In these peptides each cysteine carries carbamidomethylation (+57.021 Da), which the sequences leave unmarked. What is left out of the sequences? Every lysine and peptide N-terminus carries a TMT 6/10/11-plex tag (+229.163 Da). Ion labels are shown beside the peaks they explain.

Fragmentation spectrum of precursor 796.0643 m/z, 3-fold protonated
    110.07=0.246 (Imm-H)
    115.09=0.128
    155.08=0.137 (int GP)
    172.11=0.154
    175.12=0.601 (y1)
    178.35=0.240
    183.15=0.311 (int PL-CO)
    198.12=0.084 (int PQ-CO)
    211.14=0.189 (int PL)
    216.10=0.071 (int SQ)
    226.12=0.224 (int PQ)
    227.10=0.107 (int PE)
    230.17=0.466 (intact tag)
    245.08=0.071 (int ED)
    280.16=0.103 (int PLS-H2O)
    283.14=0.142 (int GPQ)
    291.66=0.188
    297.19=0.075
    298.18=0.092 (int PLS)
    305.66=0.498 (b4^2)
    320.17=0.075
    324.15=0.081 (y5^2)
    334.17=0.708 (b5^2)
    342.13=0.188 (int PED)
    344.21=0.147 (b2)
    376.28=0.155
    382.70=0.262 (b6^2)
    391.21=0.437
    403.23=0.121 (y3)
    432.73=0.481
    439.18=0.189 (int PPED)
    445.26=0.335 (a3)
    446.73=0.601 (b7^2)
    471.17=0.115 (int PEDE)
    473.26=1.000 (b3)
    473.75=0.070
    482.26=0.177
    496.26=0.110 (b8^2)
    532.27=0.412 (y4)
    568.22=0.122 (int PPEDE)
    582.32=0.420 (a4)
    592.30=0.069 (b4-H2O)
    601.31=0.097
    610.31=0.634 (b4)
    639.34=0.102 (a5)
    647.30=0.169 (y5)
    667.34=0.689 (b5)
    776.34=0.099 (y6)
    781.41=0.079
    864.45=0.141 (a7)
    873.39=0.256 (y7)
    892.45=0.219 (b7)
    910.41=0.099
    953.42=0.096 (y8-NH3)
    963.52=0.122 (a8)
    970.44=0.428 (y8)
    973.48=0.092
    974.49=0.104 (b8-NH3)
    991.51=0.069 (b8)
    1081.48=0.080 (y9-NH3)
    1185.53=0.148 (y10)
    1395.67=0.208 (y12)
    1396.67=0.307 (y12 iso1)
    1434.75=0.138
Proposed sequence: GGEHGPQVPLSQPPEDELDR
Match confidence: confident
Chemical formula: C99[13C]4H161N28[15N]O36
Calculated monoisotopic mass: 2385.1764 Da
Explained intensity: 82%
Bond coverage: 15 of 19
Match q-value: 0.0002
Organism: Homo sapiens
Residues the ladder does not order: G1-G2, P9-L10, S11-Q12, L18-D19

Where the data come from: Species listed for the study: Homo sapiens and Mus musculus. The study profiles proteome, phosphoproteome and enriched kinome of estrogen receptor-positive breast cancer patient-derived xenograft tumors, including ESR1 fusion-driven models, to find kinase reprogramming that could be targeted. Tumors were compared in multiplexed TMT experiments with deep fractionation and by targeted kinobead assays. Digestion of the proteins employed trypsin. Instrument: LTQ Orbitrap, HCD.